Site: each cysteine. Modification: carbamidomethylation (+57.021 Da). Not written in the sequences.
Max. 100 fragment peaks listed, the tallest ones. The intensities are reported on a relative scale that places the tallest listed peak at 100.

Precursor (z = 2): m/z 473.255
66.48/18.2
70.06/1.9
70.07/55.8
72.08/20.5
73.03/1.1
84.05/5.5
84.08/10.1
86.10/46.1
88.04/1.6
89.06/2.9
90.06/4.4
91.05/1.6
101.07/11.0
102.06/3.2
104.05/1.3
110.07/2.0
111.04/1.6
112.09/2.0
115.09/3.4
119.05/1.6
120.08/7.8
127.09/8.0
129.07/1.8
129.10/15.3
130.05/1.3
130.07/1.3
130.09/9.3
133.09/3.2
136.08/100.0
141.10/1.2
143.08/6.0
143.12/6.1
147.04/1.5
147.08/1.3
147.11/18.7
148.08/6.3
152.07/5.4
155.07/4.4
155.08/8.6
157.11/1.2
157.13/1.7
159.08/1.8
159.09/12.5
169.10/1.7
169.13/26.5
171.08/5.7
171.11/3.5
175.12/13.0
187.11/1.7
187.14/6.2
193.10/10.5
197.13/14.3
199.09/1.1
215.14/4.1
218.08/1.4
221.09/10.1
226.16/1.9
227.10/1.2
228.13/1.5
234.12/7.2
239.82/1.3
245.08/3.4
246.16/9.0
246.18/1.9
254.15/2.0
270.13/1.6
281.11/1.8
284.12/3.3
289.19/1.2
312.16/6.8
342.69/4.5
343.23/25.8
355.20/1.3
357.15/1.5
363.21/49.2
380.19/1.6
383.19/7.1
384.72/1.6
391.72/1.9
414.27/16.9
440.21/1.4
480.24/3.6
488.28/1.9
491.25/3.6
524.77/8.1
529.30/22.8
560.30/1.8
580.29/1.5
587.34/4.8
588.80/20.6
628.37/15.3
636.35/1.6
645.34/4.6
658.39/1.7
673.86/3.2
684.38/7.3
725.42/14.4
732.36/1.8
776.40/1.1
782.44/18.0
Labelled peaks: 147.11 -> y1; 246.18 -> y2; 343.23 -> y3; 414.27 -> y4; 529.30 -> y5; 628.37 -> y6; 725.42 -> y7; 363.21 -> y7++; 782.44 -> y8; 391.72 -> y8++; 221.09 -> b2; 129.10 -> y1-H2O; 130.09 -> y1-NH3; 193.10 -> a2; 127.09 -> int(GP-CO); 141.10 -> int(AP-CO); 155.08 -> int(GP); 169.10 -> int(AP); 169.13 -> int(PV-CO); 197.13 -> int(PV); 254.15 -> int(GPV); 284.12 -> int(DAP); 312.16 -> int(PVD); 383.19 -> int(PVDA); 480.24 -> int(PVDAP); 70.07 -> P immonium; 72.08 -> V immonium; 84.08 -> K-NH3 immonium; 88.04 -> D immonium; 136.08 -> Y immonium
ID: YGPVDAPVK
Reliability: very high
Close rivals: none in contention
Modifications: none
Elemental formula: C44H68N10O13
Monoisotopic mass: 944.4967 Da
Share of listed intensity explained: 62%
Backbone bonds with an ion: 8 of 8
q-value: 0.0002
Protein: Vitamin K epoxide reductase family/thioredoxin domain protein (MXAN_6339, Q1CYQ9)
Protein positions: 259-267
Species: Myxococcus xanthus
Neutral mass: 944.495 Da

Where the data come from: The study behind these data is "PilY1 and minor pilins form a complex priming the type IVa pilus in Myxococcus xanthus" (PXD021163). Species of origin: Myxococcus xanthus DK 1622. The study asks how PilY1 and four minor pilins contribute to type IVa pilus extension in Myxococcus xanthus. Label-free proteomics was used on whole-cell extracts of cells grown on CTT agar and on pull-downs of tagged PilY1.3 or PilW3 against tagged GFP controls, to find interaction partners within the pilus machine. Proteins were cut into peptides with trypsin. Instrument: Q Exactive.